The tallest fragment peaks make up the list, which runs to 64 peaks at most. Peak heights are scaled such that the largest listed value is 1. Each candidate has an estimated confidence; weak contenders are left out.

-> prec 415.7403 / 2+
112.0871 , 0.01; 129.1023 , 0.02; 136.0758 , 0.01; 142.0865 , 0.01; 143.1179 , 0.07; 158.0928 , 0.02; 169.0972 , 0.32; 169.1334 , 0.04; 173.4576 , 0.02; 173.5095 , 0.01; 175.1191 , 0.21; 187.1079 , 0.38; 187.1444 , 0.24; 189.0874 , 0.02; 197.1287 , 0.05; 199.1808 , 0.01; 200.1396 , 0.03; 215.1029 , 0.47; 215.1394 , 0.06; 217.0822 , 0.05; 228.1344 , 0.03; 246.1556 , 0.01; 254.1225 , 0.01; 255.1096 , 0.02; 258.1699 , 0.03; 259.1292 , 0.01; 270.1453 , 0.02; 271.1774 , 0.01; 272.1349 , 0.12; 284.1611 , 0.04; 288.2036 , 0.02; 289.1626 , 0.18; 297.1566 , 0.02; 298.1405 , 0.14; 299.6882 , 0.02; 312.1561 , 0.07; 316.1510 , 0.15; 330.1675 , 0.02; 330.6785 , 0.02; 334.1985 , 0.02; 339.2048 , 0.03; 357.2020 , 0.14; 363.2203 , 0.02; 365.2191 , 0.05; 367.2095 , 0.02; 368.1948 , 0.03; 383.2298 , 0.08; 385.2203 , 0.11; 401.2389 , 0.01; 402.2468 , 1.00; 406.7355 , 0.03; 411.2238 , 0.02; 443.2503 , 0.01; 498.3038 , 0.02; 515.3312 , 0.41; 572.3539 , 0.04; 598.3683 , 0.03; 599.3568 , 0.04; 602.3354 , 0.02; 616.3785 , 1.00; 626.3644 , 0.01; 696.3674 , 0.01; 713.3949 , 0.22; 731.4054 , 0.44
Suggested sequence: VDTILNR (confident, 99%)
Mods: none
Theoretical neutral mass: 829.4658 Da
Bond coverage: 6 of 6
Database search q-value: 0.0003
Measured neutral mass: 829.466 Da
Fragment assignments:
112.0871 , 0.01 [imm(R-17)]; 129.1023 , 0.02 [none]; 136.0758 , 0.01 [none]; 142.0865 , 0.01 [none]; 143.1179 , 0.07 [none]; 158.0928 , 0.02 [y1-17]; 169.0972 , 0.32 [none]; 169.1334 , 0.04 [none]; 173.4576 , 0.02 [none]; 173.5095 , 0.01 [none]; 175.1191 , 0.21 [y1]; 187.1079 , 0.38 [a2]; 187.1444 , 0.24 [TI-28 internal]; 189.0874 , 0.02 [DT-28 internal]; 197.1287 , 0.05 [TI-18 internal]; 199.1808 , 0.01 [none]; 200.1396 , 0.03 [LN-28 internal]; 215.1029 , 0.47 [b2]; 215.1394 , 0.06 [TI internal]; 217.0822 , 0.05 [DT internal]; 228.1344 , 0.03 [LN internal]; 246.1556 , 0.01 [none]; 254.1225 , 0.01 [none]; 255.1096 , 0.02 [none]; 258.1699 , 0.03 [y4^2+]; 259.1292 , 0.01 [none]; 270.1453 , 0.02 [none]; 271.1774 , 0.01 [none]; 272.1349 , 0.12 [y2-17]; 284.1611 , 0.04 [none]; 288.2036 , 0.02 [none]; 289.1626 , 0.18 [y2]; 297.1566 , 0.02 [none]; 298.1405 , 0.14 [b3-18]; 299.6882 , 0.02 [y5-18^2+]; 312.1561 , 0.07 [DTI-18 internal]; 316.1510 , 0.15 [b3]; 330.1675 , 0.02 [DTI internal]; 330.6785 , 0.02 [none]; 334.1985 , 0.02 [none]; 339.2048 , 0.03 [none]; 357.2020 , 0.14 [y6-18^2+]; 363.2203 , 0.02 [none]; 365.2191 , 0.05 [none]; 367.2095 , 0.02 [none]; 368.1948 , 0.03 [none]; 383.2298 , 0.08 [none]; 385.2203 , 0.11 [y3-17]; 401.2389 , 0.01 [none]; 402.2468 , 1.00 [y3]; 406.7355 , 0.03 [parent-18^2+]; 411.2238 , 0.02 [b4-18]; 443.2503 , 0.01 [DTIL internal]; 498.3038 , 0.02 [y4-17]; 515.3312 , 0.41 [y4]; 572.3539 , 0.04 [none]; 598.3683 , 0.03 [y5-18]; 599.3568 , 0.04 [y5-17]; 602.3354 , 0.02 [none]; 616.3785 , 1.00 [y5]; 626.3644 , 0.01 [none]; 696.3674 , 0.01 [none]; 713.3949 , 0.22 [y6-18]; 731.4054 , 0.44 [y6]

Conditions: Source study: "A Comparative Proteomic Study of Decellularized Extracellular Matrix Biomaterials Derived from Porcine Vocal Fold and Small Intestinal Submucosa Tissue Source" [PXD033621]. Sample species: Sus scrofa. Recorded for this sample: material: vocal fold; treatment: decellularized. The proteins had been digested by trypsin. The measurements were made on Orbitrap Fusion.